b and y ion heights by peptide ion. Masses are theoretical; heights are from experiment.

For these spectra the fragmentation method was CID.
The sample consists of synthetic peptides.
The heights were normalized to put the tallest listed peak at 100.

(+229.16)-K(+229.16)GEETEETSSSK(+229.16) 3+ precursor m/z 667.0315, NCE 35
```text
232.158	1% "y2^2+"
294.218	4% "b1^2+"
319.190	3% "y4^2+"
322.728	5% "b2^2+"
376.276	18% "y1"
387.250	19% "b3^2+"
434.235	1% "y6^2+"
451.771	22% "b4^2+"
463.308	22% "y2"
498.756	2% "y7^2+"
502.295	1% "b5^2+"
549.280	8% "y8^2+"
550.340	34% "y3"
566.816	53% "b6^2+"
587.428	5% "b1"
613.801	23% "y9^2+"
631.337	100% "b7^2+"
637.372	50% "y4"
644.450	15% "b2"
681.861	33% "b8^2+"
706.833	5% "y11^2+"
725.377	20% "b9^2+"
738.419	32% "y5"
768.893	5% "b10^2+"
773.492	3% "b3"
812.409	8% "b11^2+"
867.462	23% "y6"
902.535	12% "b4"
996.505	8% "y7"
1003.582	1% "b5"
1097.552	13% "y8"
1132.625	4% "b6"
1226.595	4% "y9"
1261.668	1% "b7"
1412.659	1% "y11"
```

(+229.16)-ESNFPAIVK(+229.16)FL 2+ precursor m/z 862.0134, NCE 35
```text
359.213	13% "b1"
446.245	9% "b2"
560.288	40% "b3"
582.373	2% "y8^2+"
636.428	30% "y3"
639.395	4% "y9^2+"
682.911	2% "y10^2+"
707.356	50% "b4"
722.932	96% "b9^2+"
735.497	32% "y4"
796.466	50% "b10^2+"
804.409	10% "b5"
848.581	14% "y5"
875.446	13% "b6"
919.618	6% "y6"
988.530	28% "b7"
1016.671	100% "y7"
1087.599	25% "b8"
1163.739	21% "y8"
1277.782	8% "y9"
1364.814	23% "y10"
```

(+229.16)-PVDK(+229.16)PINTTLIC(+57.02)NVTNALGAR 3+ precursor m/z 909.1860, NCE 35
```text
303.178	2% "y3"
416.262	3% "y4"
426.291	5% "b2"
449.792	11% "b4^2+"
487.299	3% "y5"
498.318	1% "b5^2+"
541.318	69% "b3"
554.860	9% "b6^2+"
601.342	5% "y6"
611.882	22% "b7^2+"
662.405	17% "b8^2+"
702.389	21% "y7"
712.929	45% "b9^2+"
769.471	61% "b10^2+"
801.458	10% "y8"
826.013	46% "b11^2+"
865.965	2% "y16^2+"
898.576	8% "b4"
915.501	8% "y9"
963.050	20% "b13^2+"
1012.584	17% "b14^2+"
1063.108	5% "b15^2+"
1075.531	53% "y10"
1093.120	100% "y18^2+"
1108.713	2% "b6"
1120.130	7% "b16^2+"
1150.633	7% "y19^2+"
1155.648	10% "b17^2+"
1188.615	32% "y11"
1200.167	3% "y20^2+"
1212.190	6% "b18^2+"
1222.756	2% "b7"
1240.701	6% "b19^2+"
1276.220	15% "b20^2+"
1301.699	12% "y12"
1402.747	6% "y13"
1424.851	1% "b9"
1503.795	4% "y14"
1537.935	2% "b10"
1617.838	4% "y15"
1651.019	2% "b11"
1827.974	4% "y17"
```

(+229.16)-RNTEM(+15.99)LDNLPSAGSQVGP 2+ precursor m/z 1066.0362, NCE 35
```text
715.369	5% "b10^2+"
730.405	9% "b4"
794.404	5% "b12^2+"
799.394	45% "y9"
822.914	9% "b13^2+"
866.430	5% "b14^2+"
877.440	9% "b5"
912.479	9% "y10"
930.460	36% "b15^2+"
979.994	100% "b16^2+"
990.524	14% "b6"
1008.505	27% "b17^2+"
1026.521	32% "y11"
1105.551	36% "b7"
1219.594	9% "b8"
1332.678	45% "b9"
1587.800	5% "b12"
```

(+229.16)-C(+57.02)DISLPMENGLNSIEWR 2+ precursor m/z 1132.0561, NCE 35
```text
361.198	8% "y2"
487.756	1% "y8^2+"
490.241	2% "y3"
505.228	19% "b2"
603.325	1% "y4"
618.312	24% "b3"
690.357	7% "y5"
705.344	38% "b4"
804.400	7% "y6"
818.428	42% "b5"
915.481	4% "b6"
917.484	1% "y7"
974.505	11% "y8"
1046.521	9% "b7"
1088.548	21% "y9"
1175.564	9% "b8"
1217.591	6% "y10"
1289.607	3% "b9"
1346.628	2% "b10"
1348.631	4% "y11"
1445.684	100% "y12"
1459.712	5% "b11"
1558.768	11% "y13"
1573.755	3% "b12"
1645.800	18% "y14"
1660.787	2% "b13"
1758.884	2% "y15"
1773.871	1% "b14"
1873.911	2% "y16"
1902.914	6% "b15"
```

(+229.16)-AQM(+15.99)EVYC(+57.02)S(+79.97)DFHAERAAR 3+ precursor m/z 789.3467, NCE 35
```text
246.156	1% "y2"
301.207	2% "b1"
317.193	6% "y3"
337.191	2% "y6^2+"
405.720	11% "y7^2+"
429.266	4% "b2"
473.294	14% "y4"
479.254	100% "y8^2+"
536.768	30% "y9^2+"
576.301	13% "b3"
602.337	5% "y5"
620.267	4% "y10^2+"
673.374	9% "y6"
700.282	8% "y11^2+"
705.344	79% "b4"
781.814	2% "y12^2+"
804.412	7% "b5"
810.433	1% "y7"
831.348	11% "y13^2+"
847.333	8% "b11^2+"
882.852	4% "b12^2+"
895.869	2% "y14^2+"
947.373	13% "b13^2+"
957.501	1% "y8"
967.476	6% "b6"
969.387	2% "y15^2+"
1025.423	10% "b14^2+"
1033.416	4% "y16^2+"
1060.942	5% "b15^2+"
1072.528	3% "y9"
1096.461	9% "b16^2+"
1127.506	1% "b7"
1409.532	10% "b9"
```

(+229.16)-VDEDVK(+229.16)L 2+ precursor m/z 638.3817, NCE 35
```text
329.239	11% "b1"
444.266	42% "b2"
474.266	3% "y6^2+"
489.360	17% "y2"
572.834	100% "b6^2+"
573.308	57% "b3"
588.428	79% "y3"
688.335	83% "b4"
703.455	11% "y4"
787.404	12% "b5"
832.498	36% "y5"
947.525	29% "y6"
```

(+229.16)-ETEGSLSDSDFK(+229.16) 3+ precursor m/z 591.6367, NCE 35
```text
262.176	1% "y2^2+"
359.213	8% "b1"
363.205	4% "y4^2+"
376.276	100% "y1"
420.719	5% "y5^2+"
460.260	7% "b2"
464.235	14% "y6^2+"
520.777	7% "y7^2+"
523.344	82% "y2"
564.293	27% "y8^2+"
638.371	26% "y3"
646.325	7% "b4"
657.325	12% "y10^2+"
707.849	5% "y11^2+"
725.403	41% "y4"
733.357	17% "b5"
840.430	8% "y5"
846.441	42% "b6"
927.462	4% "y6"
933.473	12% "b7"
1048.500	4% "b8"
1250.559	7% "b10"
```

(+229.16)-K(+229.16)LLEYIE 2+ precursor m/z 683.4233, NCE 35
```text
261.145	1% "y2"
471.823	53% "b4^2+"
553.250	100% "y4"
587.428	4% "b1"
609.897	70% "b6^2+"
700.512	2% "b2"
813.596	4% "b3"
942.639	8% "b4"
1105.702	7% "b5"
1218.786	1% "b6"
```

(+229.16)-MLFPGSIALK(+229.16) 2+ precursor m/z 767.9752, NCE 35
```text
361.211	20% "b1"
376.276	20% "y1"
457.797	2% "y7^2+"
474.295	40% "b2"
489.360	12% "y2"
531.331	1% "y8^2+"
560.397	15% "y3"
587.873	1% "y9^2+"
621.363	67% "b3"
673.481	8% "y4"
718.416	3% "b4"
760.513	3% "y5"
775.437	1% "b5"
817.534	6% "y6"
862.469	6% "b6"
914.587	100% "y7"
975.553	6% "b7"
1046.591	8% "b8"
1061.656	25% "y8"
1159.675	9% "b9"
1174.740	15% "y9"
```

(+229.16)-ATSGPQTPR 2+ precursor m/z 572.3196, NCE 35
```text
175.119	10% "y1"
272.172	33% "y2"
301.207	48% "b1"
373.219	14% "y3"
402.255	33% "b2"
489.287	24% "b3"
501.278	14% "y4"
546.308	67% "b4"
598.331	14% "y5"
655.352	29% "y6"
742.384	43% "y7"
771.420	48% "b6"
843.432	81% "y8"
872.468	100% "b7"
969.520	10% "b8"
```

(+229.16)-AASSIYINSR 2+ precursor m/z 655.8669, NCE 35
```text
301.207	38% "b1"
372.244	25% "b2"
376.194	25% "y3"
459.276	25% "b3"
546.308	38% "b4"
659.393	25% "b5"
765.425	12% "y6"
822.456	100% "b6"
852.457	25% "y7"
935.540	50% "b7"
939.489	38% "y8"
1010.527	62% "y9"
1049.583	38% "b8"
1136.615	12% "b9"
```